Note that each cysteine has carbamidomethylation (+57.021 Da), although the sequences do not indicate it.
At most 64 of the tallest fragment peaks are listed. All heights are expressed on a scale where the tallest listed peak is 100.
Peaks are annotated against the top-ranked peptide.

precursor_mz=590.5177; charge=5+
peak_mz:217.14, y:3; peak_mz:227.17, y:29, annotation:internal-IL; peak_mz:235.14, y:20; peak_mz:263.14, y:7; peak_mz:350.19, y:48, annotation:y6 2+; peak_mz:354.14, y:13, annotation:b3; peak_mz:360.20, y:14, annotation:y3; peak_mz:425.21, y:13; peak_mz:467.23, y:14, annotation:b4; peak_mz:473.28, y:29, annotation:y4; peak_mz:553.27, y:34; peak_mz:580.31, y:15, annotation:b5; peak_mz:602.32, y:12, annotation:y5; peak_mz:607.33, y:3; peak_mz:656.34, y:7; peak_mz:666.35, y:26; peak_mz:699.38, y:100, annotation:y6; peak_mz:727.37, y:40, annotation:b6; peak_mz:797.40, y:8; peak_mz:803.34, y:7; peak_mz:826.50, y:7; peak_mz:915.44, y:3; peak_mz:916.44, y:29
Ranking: {"TDHILFIASGAFHLSKPSDLVPELQGR": 0.90}
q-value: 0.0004 | Source protein: ATP-dependent protease ATPase subunit HslU (hslU, Q88D27) | Position in protein: 299-325 | Order not fixed by the main ion series: T1-H3, I7-V21, Q25-R27

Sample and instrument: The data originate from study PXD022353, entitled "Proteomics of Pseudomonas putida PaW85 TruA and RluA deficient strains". The biological material was derived from Pseudomonas putida KT2440. Sample details: strain: PaW85 (KT2440 isogenic); material: whole cells; genotype: truA deletion; medium: M9 glucose + casamino acids; time: mid-log phase. The digest was prepared with trypsin. The experiment used LTQ Orbitrap XL as its mass spectrometer.